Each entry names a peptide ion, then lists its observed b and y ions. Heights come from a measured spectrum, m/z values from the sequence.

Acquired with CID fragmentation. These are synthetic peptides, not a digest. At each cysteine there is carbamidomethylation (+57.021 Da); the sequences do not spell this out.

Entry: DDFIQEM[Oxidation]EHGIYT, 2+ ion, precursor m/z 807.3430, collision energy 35
<pre>
- 231.06 = 1 "b2"
- 283.13 = 18 "y2"
- 360.17 = 1 "y6++"
- 378.13 = 11 "b3"
- 396.21 = 1 "y3"
- 433.69 = 1 "y7++"
- 453.23 = 1 "y4"
- 491.21 = 8 "b4"
- 498.21 = 1 "y8++"
- 562.24 = 1 "y9++"
- 590.29 = 2 "y5"
- 609.74 = 3 "b10++"
- 618.78 = 7 "y10++"
- 619.27 = 7 "b5"
- 666.28 = 28 "b11++"
- 692.32 = 8 "y11++"
- 719.34 = 3 "y6"
- 747.81 = 100 "b12++"
- 748.31 = 100 "b6"
- 749.83 = 3 "y12++"
- 866.37 = 6 "y7"
- 895.35 = 2 "b7"
- 995.41 = 12 "y8"
- 1024.39 = 2 "b8"
- 1123.47 = 21 "y9"
- 1161.45 = 2 "b9"
- 1218.47 = 2 "b10"
- 1236.56 = 3 "y10"
- 1331.56 = 72 "b11"
- 1494.62 = 1 "b12"
</pre>

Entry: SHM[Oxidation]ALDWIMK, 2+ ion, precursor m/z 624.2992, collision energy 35
<pre>
- 225.10 = 43 "b2"
- 278.15 = 12 "y2"
- 336.14 = 1 "b6++"
- 372.13 = 14 "b3"
- 391.24 = 6 "y3"
- 403.22 = 1 "y6++"
- 438.74 = 1 "y7++"
- 443.17 = 11 "b4"
- 485.73 = 6 "b8++"
- 512.25 = 2 "y8++"
- 551.25 = 1 "b9++"
- 556.25 = 12 "b5"
- 577.32 = 49 "y4"
- 580.78 = 23 "y9++"
- 671.28 = 34 "b6"
- 692.34 = 20 "y5"
- 805.43 = 16 "y6"
- 857.36 = 8 "b7"
- 876.46 = 44 "y7"
- 970.45 = 19 "b8"
- 1023.50 = 100 "y8"
- 1101.49 = 15 "b9"
- 1160.56 = 1 "y9"
</pre>

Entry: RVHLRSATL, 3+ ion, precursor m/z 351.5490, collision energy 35
<pre>
- 128.59 = 1 "b2++"
- 132.10 = 9 "y1"
- 197.12 = 3 "b3++"
- 233.15 = 2 "y2"
- 253.66 = 1 "b4++"
- 256.18 = 1 "b2"
- 274.16 = 12 "y5++"
- 304.19 = 1 "y3"
- 330.71 = 5 "y6++"
- 331.71 = 2 "b5++"
- 375.23 = 1 "b6++"
- 393.24 = 3 "b3"
- 399.24 = 1 "y7++"
- 410.75 = 15 "b7++"
- 461.27 = 100 "b8++"
- 506.32 = 1 "b4"
- 547.32 = 1 "y5"
- 660.40 = 1 "y6"
- 662.42 = 1 "b5"
- 749.45 = 1 "b6"
- 797.46 = 1 "y7"
</pre>

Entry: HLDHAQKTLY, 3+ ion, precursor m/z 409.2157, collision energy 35
<pre>
- 126.08 = 1 "b2++"
- 182.08 = 100 "y1"
- 251.15 = 22 "b2"
- 252.12 = 68 "b4++"
- 287.64 = 26 "b5++"
- 295.17 = 11 "y2"
- 326.69 = 3 "y5++"
- 351.67 = 19 "b6++"
- 362.21 = 30 "y6++"
- 366.18 = 20 "b3"
- 396.21 = 3 "y3"
- 415.72 = 18 "b7++"
- 430.73 = 13 "y7++"
- 466.24 = 46 "b8++"
- 488.25 = 19 "y8++"
- 503.24 = 46 "b4"
- 522.78 = 85 "b9++"
- 524.31 = 25 "y4"
- 544.79 = 24 "y9++"
- 574.27 = 8 "b5"
- 652.37 = 23 "y5"
- 702.33 = 14 "b6"
- 723.40 = 14 "y6"
- 830.43 = 3 "b7"
- 860.46 = 1 "y7"
- 975.49 = 1 "y8"
</pre>

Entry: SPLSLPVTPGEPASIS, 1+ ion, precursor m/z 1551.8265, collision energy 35
<pre>
- 474.26 = 8 "y5"
- 498.29 = 2 "b5"
- 595.34 = 1 "b6"
- 603.30 = 1 "y6"
- 660.32 = 1 "y7"
- 694.41 = 4 "b7"
- 757.37 = 76 "y8"
- 795.46 = 8 "b8"
- 858.42 = 48 "y9"
- 892.51 = 1 "b9"
- 949.54 = 18 "b10"
- 957.49 = 1 "y10"
- 1054.54 = 100 "y11"
- 1078.58 = 33 "b11"
- 1167.63 = 11 "y12"
- 1175.63 = 1 "b12"
- 1246.67 = 8 "b13"
- 1254.66 = 4 "y13"
- 1333.70 = 8 "b14"
- 1367.74 = 2 "y14"
- 1446.78 = 49 "b15"
- 1464.79 = 3 "y15"
</pre>

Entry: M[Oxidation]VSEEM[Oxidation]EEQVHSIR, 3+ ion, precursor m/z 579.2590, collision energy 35
<pre>
- 175.12 = 1 "y1"
- 188.12 = 1 "y3++"
- 247.11 = 6 "b2"
- 256.65 = 1 "y4++"
- 288.20 = 1 "y2"
- 306.18 = 1 "y5++"
- 334.14 = 2 "b3"
- 370.21 = 1 "y6++"
- 375.24 = 3 "y3"
- 434.74 = 2 "y7++"
- 463.19 = 1 "b4"
- 499.26 = 4 "y8++"
- 512.29 = 4 "y4"
- 572.77 = 3 "y9++"
- 592.23 = 1 "b5"
- 611.36 = 2 "y5"
- 637.30 = 8 "y10++"
- 681.27 = 1 "b11++"
- 701.82 = 10 "y11++"
- 724.79 = 1 "b12++"
- 739.26 = 4 "b6"
- 739.42 = 4 "y6"
- 745.33 = 100 "y12++"
- 781.33 = 1 "b13++"
- 868.31 = 1 "b7"
- 868.46 = 1 "y7"
- 997.35 = 1 "b8"
- 997.51 = 1 "y8"
- 1125.41 = 1 "b9"
- 1144.54 = 1 "y9"
- 1224.48 = 1 "b10"
- 1273.58 = 1 "y10"
</pre>

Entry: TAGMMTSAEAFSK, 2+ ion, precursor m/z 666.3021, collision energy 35
<pre>
- 230.11 = 16 "b3"
- 234.14 = 8 "y2"
- 326.67 = 1 "y6++"
- 361.15 = 15 "b4"
- 370.18 = 1 "y7++"
- 381.21 = 15 "y3"
- 452.25 = 14 "y4"
- 486.23 = 3 "y9++"
- 492.19 = 23 "b5"
- 551.75 = 2 "y10++"
- 580.26 = 17 "y11++"
- 581.29 = 20 "y5"
- 593.24 = 9 "b6"
- 615.78 = 6 "y12++"
- 652.33 = 22 "y6"
- 680.27 = 3 "b7"
- 739.36 = 47 "y7"
- 751.31 = 5 "b8"
- 840.41 = 93 "y8"
- 880.35 = 7 "b9"
- 951.39 = 7 "b10"
- 971.45 = 100 "y9"
- 1098.46 = 11 "b11"
- 1102.49 = 9 "y10"
- 1159.51 = 55 "y11"
- 1185.49 = 4 "b12"
</pre>

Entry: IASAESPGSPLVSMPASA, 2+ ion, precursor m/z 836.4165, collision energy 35
<pre>
- 248.12 = 1 "y3"
- 272.16 = 1 "b3"
- 343.20 = 1 "b4"
- 345.18 = 50 "y4"
- 472.24 = 12 "b5"
- 476.22 = 10 "y5"
- 559.27 = 29 "b6"
- 563.25 = 26 "y6"
- 656.33 = 3 "b7"
- 662.32 = 15 "y7"
- 713.35 = 8 "b8"
- 775.40 = 4 "y8"
- 800.38 = 71 "b9"
- 872.45 = 67 "y9"
- 897.43 = 2 "b10"
- 959.49 = 4 "y10"
- 1010.52 = 22 "b11"
- 1016.51 = 4 "y11"
- 1109.58 = 69 "b12"
- 1113.56 = 91 "y12"
- 1196.62 = 16 "b13"
- 1200.59 = 37 "y13"
- 1327.66 = 100 "b14"
- 1329.64 = 6 "y14"
- 1400.67 = 7 "y15"
- 1495.75 = 10 "b16"
- 1558.74 = 1 "y17"
</pre>

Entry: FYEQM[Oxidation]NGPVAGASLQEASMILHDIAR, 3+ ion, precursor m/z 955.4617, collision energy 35
<pre>
- 311.14 = 6 "b2"
- 359.24 = 6 "y3"
- 440.18 = 3 "b3"
- 474.27 = 7 "y4"
- 528.29 = 2 "y9++"
- 563.81 = 4 "y10++"
- 568.24 = 8 "b4"
- 611.33 = 11 "y5"
- 628.33 = 3 "y11++"
- 692.36 = 16 "y12++"
- 715.28 = 7 "b5"
- 724.41 = 9 "y6"
- 829.32 = 14 "b6"
- 837.49 = 12 "y7"
- 856.44 = 100 "y16++"
- 886.34 = 11 "b7"
- 941.50 = 31 "y18++"
- 968.53 = 16 "y8"
- 983.39 = 1 "b8"
- 1055.57 = 12 "y9"
- 1075.55 = 52 "y21++"
- 1082.46 = 11 "b9"
- 1126.60 = 19 "y10"
- 1149.07 = 36 "y22++"
- 1153.50 = 10 "b10"
- 1210.52 = 4 "b11"
- 1213.10 = 16 "y23++"
- 1253.57 = 8 "b23++"
- 1255.65 = 8 "y11"
- 1281.56 = 7 "b12"
- 1345.63 = 9 "b25++"
- 1368.59 = 3 "b13"
- 1383.70 = 2 "y12"
- 1481.67 = 3 "b14"
- 1496.79 = 3 "y13"
- 1711.88 = 2 "y16"
- 1782.92 = 1 "y17"
- 1881.99 = 1 "y18"
</pre>

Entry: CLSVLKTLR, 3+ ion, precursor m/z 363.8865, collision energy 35
<pre>
- 144.61 = 1 "y2++"
- 175.12 = 2 "y1"
- 195.13 = 3 "y3++"
- 259.18 = 6 "y4++"
- 274.12 = 6 "b2"
- 288.20 = 5 "y2"
- 351.20 = 1 "b6++"
- 365.25 = 1 "y6++"
- 389.25 = 27 "y3"
- 401.73 = 1 "b7++"
- 408.77 = 100 "y7++"
- 458.27 = 1 "b8++"
- 460.22 = 2 "b4"
- 465.31 = 14 "y8++"
- 517.35 = 8 "y4"
- 573.31 = 2 "b5"
- 630.43 = 3 "y5"
- 701.40 = 1 "b6"
- 729.50 = 1 "y6"
- 802.45 = 1 "b7"
- 816.53 = 1 "y7"
</pre>

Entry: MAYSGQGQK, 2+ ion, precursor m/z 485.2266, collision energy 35
<pre>
- 147.11 = 3 "y1"
- 203.08 = 30 "b2"
- 230.63 = 1 "y4++"
- 259.14 = 1 "y5++"
- 275.17 = 1 "y2"
- 332.19 = 6 "y3"
- 366.15 = 22 "b3"
- 384.19 = 38 "y7++"
- 453.18 = 23 "b4"
- 460.25 = 2 "y4"
- 510.20 = 2 "b5"
- 517.27 = 24 "y5"
- 604.30 = 52 "y6"
- 638.26 = 4 "b6"
- 695.28 = 1 "b7"
- 767.37 = 100 "y7"
- 823.34 = 7 "b8"
- 838.41 = 24 "y8"
</pre>

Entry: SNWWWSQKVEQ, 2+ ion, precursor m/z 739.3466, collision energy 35
<pre>
- 276.12 = 15 "y2"
- 316.17 = 1 "y5++"
- 375.19 = 3 "y3"
- 388.16 = 12 "b3"
- 452.73 = 1 "y7++"
- 503.28 = 13 "y4"
- 552.26 = 4 "b8++"
- 574.24 = 13 "b4"
- 601.79 = 11 "b9++"
- 631.34 = 8 "y5"
- 638.81 = 21 "y9++"
- 666.31 = 38 "b10++"
- 718.37 = 35 "y6"
- 760.32 = 14 "b5"
- 847.35 = 5 "b6"
- 904.45 = 32 "y7"
- 975.41 = 8 "b7"
- 1090.53 = 18 "y8"
- 1103.51 = 8 "b8"
- 1202.57 = 100 "b9"
- 1276.61 = 3 "y9"
- 1331.62 = 66 "b10"
</pre>